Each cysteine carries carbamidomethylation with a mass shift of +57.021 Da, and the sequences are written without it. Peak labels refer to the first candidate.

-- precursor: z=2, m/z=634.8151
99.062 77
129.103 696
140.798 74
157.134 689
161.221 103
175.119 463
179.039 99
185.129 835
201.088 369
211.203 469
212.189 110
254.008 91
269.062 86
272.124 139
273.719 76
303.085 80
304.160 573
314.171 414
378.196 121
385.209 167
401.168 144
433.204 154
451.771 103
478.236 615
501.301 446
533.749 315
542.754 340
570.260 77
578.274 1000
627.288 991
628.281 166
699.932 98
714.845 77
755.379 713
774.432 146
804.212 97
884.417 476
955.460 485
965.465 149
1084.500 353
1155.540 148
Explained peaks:
157.134	a2
175.119	y1
185.129	b2
201.088	internal AE
272.124	internal AEA
304.160	y2
314.171	b3
378.196	y6++
385.209	b4
401.168	internal AEAE
433.204	y3
478.236	y8++
533.749	y9-H2O++
542.754	y9++
570.260	y4
578.274	y10++
627.288	y5
755.379	y6
884.417	y7
955.460	y8
965.465	b9
1084.500	y9
1155.540	y10
Assignment: IAEAEKGHEER
Assignment confidence: 0.99
Alternatives: none close
Modifications: none | Elemental formula: C52H85N17O20 | Calculated mass: 1267.6157 Da | Matched intensity: 76% | Backbone bonds with an ion: 10 of 10 | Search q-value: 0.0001 | Measured neutral mass: 1267.616 Da

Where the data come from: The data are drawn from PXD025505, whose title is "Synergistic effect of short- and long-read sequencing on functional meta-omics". Sample details: organism: human gut metagenome; material: feces; clinical group: healthy; extract: protein fraction from sequential DNA/RNA/protein extraction, in-gel tryptic digest. Proteolysis was carried out with trypsin. Mass spectrometer used: Q Exactive HF.